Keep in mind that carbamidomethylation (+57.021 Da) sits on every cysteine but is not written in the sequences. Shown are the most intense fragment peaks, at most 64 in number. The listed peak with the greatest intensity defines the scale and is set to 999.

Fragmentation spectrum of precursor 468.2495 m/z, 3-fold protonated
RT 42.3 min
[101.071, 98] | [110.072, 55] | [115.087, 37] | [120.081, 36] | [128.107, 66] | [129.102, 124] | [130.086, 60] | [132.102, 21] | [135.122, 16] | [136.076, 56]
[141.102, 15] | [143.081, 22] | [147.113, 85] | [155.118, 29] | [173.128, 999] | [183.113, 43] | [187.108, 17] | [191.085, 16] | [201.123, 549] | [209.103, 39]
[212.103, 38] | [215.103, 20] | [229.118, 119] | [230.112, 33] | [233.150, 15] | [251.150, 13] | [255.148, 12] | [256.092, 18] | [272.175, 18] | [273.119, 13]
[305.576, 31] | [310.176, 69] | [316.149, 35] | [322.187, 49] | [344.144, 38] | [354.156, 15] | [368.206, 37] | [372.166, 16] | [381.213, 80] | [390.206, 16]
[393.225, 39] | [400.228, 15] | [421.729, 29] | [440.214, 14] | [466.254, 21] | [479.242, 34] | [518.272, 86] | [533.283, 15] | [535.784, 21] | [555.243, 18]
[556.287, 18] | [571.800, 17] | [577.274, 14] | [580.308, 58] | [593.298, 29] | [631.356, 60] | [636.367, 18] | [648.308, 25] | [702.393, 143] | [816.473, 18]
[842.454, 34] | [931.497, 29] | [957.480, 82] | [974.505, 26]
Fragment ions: 147.113 (y(1) +K) | 310.176 (y(2) +Y) | 381.213 (y(3) +A) | 518.272 (y(4) +H) | 631.356 (y(5) +L) | 702.393 (y(6) +A) | 974.505 (y(8) +DR[+0.9840]) | 201.123 (b(2) +TV) | 316.149 (b(3) +D) | 129.102 (y(1)-18) | 130.086 (y(1)-17) | 842.454 (y(7)-17) | 421.729 (y(7)-17^2+) | 957.480 (y(8)-17) | 479.242 (y(8)-17^2+) | 535.784 (y(9)-17^2+) | 593.298 (y(10)-17^2+) | 183.113 (b(2)-18) | 173.128 (a(2)) | 187.108 (internal VD-28) | 209.103 (internal HA) | 215.103 (internal VD) | 229.118 (internal DL) | 251.150 (internal LH) | 273.119 (internal DR[+0.9840]) | 322.187 (internal ALH) | 344.144 (internal DLD) | 372.166 (internal HAY) | 393.225 (internal ALHA) | 110.072 (H immonium) | 136.076 (Y immonium)
Proposed peptide: TVDLDR[+0.9840]ALHAYK (very likely, 90%)
Mods: citrullination on R6
Chemical formula: C62H99N17O20
Theoretical neutral mass: 1401.7252 Da
Error: +1.0 ppm
From protein: Nebulin (Neb, A0A571BF58)
Residues: 5656-5667
Species: Mus musculus
Observed mass: 1401.727 Da
Residues whose order the peaks leave open: T1-V2, D5-R6

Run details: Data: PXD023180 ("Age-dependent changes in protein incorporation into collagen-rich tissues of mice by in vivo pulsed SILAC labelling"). Species of origin: Mus musculus. Recorded for this sample: treatment: pulsed SILAC heavy lysine diet. Proteolysis: trypsin. Fragmentation | HCD.